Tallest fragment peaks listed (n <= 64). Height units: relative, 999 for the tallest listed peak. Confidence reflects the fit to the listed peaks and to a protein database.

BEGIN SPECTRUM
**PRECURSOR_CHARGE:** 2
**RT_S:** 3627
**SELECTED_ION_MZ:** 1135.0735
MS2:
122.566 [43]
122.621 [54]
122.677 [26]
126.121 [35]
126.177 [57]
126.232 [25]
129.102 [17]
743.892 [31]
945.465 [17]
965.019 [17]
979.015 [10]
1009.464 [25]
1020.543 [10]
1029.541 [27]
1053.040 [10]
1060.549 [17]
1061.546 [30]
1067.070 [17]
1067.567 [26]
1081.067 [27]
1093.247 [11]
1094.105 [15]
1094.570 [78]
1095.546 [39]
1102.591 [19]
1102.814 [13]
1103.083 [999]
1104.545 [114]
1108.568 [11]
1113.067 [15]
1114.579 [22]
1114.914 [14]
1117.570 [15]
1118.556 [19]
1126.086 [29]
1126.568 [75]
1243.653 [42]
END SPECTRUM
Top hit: RGSQQYRALTVPELTQQM(ox)F
Reliability: 60%
Competing matches: something unlisted (confidence 40%)
Neutral mass: 2268.132 Da
Peak labels: 1009.46 (y_8), 1060.55 (b_9), 743.89 (b_13^2+), 979.02 (b_17^2+), 945.47 (y_8-64), 1243.65 (b_11-17), 1126.09 (p-18^2+), 1126.57 (p-17^2+)

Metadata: The study covers Escherichia coli and Homo sapiens. Conditions of this sample: strain: A549; material: cells. Measurement was carried out with no protease digestion. Spectra were acquired by HCD fragmentation; the instrument was Orbitrap Exploris 480.